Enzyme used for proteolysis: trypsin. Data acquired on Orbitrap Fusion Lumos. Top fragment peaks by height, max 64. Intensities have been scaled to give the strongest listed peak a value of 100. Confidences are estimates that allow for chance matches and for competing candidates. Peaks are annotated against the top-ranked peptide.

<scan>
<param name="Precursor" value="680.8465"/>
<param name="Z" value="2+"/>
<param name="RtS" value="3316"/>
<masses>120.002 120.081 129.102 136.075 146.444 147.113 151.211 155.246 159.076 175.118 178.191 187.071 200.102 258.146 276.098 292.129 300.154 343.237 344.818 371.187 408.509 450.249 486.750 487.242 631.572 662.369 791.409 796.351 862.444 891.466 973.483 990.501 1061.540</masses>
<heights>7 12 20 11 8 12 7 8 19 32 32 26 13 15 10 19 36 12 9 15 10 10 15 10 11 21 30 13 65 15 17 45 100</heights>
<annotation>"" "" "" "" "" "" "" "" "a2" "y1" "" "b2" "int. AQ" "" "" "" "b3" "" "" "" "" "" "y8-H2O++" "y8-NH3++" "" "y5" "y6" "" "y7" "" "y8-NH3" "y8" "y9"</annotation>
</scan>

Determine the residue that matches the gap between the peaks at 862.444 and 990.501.
It works out to 128.057, which fits glutamine (Q) (residue mass 128.059).

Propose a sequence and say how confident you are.
DAIAQAEMDLKR
Certainty: 99%
Other candidates: none found

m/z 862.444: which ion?
Identity of m/z 862.444: y7 - the last 7 residues (AEMDLKR), charge 1+.